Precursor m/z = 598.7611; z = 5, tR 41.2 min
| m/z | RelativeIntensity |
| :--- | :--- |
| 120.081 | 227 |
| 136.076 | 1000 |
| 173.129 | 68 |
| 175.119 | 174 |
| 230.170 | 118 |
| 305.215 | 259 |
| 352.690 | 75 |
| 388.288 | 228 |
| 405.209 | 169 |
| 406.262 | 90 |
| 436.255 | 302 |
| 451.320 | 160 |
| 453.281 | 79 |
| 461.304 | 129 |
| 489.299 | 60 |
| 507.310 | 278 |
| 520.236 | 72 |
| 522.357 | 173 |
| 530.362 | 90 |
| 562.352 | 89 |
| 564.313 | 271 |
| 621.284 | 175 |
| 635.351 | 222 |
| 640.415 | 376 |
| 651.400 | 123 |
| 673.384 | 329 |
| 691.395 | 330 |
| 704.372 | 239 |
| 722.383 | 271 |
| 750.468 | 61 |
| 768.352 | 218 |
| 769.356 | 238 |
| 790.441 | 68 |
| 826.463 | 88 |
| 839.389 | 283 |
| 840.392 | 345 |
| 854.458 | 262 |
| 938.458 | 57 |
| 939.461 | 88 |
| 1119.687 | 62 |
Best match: [+304.2071]-MQASIEK[+304.2071]GGSLPK[+304.2071]VEAK[+304.2071], secure, 99%
Molecular formula: C108[13C]28H233N25[15N]8O37S; Mass error: -3.2 ppm; Bonds covered: 9 of 16; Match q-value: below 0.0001; Protein: Nucleophosmin (NPM1, P06748); Species: Homo sapiens; Residues the ladder does not order: I5-L11, P12-K13
Fragment annotation: 451.32 y1, 522.36 y2, 651.40 y3, 750.47 y4, 640.42 y6^2, 436.26 b1, 564.31 b2, 635.35 b3, 722.38 b4, 704.37 b4-18, 790.44 b10-18^2, 305.22 whole tag

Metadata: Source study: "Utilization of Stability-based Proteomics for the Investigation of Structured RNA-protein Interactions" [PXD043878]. Taxonomy: Homo sapiens. Conditions of this sample: strain: LNCaP; material: nuclear lysate. Digest: trypsin. Which instrument and fragmentation? Orbitrap Exploris 480 and HCD.